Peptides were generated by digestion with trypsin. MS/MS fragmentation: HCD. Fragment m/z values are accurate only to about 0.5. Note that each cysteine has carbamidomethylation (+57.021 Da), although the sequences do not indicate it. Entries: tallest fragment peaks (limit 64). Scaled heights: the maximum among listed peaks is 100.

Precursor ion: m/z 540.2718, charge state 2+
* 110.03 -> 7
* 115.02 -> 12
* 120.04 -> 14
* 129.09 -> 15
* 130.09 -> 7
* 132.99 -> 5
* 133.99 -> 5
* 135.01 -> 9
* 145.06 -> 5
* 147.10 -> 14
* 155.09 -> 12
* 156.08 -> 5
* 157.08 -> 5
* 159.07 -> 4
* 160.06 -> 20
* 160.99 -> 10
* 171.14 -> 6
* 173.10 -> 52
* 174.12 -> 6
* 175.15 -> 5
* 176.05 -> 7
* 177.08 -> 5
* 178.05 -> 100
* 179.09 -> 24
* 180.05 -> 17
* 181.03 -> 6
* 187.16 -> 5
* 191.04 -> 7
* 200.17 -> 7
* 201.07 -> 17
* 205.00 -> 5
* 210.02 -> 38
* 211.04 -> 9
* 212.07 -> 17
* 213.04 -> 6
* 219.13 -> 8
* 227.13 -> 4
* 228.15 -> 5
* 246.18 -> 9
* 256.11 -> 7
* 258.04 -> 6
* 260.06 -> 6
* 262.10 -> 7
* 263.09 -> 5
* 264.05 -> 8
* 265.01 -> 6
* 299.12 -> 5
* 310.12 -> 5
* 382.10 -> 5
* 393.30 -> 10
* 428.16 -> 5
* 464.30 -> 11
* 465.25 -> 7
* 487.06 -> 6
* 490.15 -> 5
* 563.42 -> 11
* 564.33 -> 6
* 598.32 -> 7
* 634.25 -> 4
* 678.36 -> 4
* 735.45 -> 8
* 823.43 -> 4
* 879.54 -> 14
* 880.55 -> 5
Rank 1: AEGSGDVAFVK 0.99
Elemental formula: C47H74N12O17
Share of listed intensity explained: 30%
Cleavage: one end was not made by the enzyme
Peak assignments: 173.10 (a2); 201.07 (b2); 129.09 (y1-H2O); 879.54 (y9); 147.10 (y1); 120.04 (Imm-F); 563.42 (y5); 464.30 (y4); 393.30 (y3); 246.18 (y2); 735.45 (y7); 598.32 (b7-H2O); 258.04 (b3); 880.55 (y9 M+1); 228.15 (y2-H2O); 678.36 (y6)